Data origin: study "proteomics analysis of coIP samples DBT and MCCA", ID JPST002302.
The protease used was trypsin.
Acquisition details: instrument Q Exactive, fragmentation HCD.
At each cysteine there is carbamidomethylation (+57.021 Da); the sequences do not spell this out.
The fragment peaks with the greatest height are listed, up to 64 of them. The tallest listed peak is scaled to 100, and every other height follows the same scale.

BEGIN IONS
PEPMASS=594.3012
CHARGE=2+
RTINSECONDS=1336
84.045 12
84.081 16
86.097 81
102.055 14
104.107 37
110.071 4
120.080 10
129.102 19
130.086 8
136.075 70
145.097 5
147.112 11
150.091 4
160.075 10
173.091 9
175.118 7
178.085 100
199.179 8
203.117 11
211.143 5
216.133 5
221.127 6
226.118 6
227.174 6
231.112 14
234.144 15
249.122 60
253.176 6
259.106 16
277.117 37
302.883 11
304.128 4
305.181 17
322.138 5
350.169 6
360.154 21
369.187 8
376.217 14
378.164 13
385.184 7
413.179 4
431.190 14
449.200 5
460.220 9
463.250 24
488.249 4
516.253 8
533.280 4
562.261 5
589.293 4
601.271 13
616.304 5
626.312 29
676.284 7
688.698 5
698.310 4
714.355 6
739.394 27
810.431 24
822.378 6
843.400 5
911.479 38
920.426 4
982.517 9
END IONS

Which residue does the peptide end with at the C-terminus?
Lysine (K).

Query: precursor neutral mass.
The expression (m/z − 1.00728) × 2 evaluates to 1186.588 Da.

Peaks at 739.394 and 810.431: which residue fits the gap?
The peaks are 71.037 apart, matching alanine (A) with residue mass 71.037.

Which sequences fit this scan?
[Acetyl]-YATALYSAASK (85%)

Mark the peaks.
178.085 = a1; 86.097 = L/I immonium; 136.075 = Y immonium; 249.122 = a2; 911.479 = y9; 277.117 = b2; 626.312 = y6; 739.394 = y7; 463.250 = y5; 810.431 = y8; 360.154 = b3-18; 129.102 = y1-18; 305.181 = y3; 259.106 = b2-18; 84.081 = K-17 immonium; 234.144 = y2; 431.190 = b4-18; 376.217 = y4; 378.164 = b3; 147.112 = y1; 173.091 = int AT; 982.517 = y10; 130.086 = y1-17; 350.169 = a3; 145.097 = int AT-28; 449.200 = b4; 322.138 = int YSA; 216.133 = y2-18; 304.128 = int YSA-18

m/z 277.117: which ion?
m/z 277.117 is labelled b2, which refers to the first 2 residues (YA), charge 1+.

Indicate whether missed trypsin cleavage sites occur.
There are none.

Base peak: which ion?
The peak at m/z 178.085 comes from a1, that is, the first residue (Y), charge 1+, minus CO.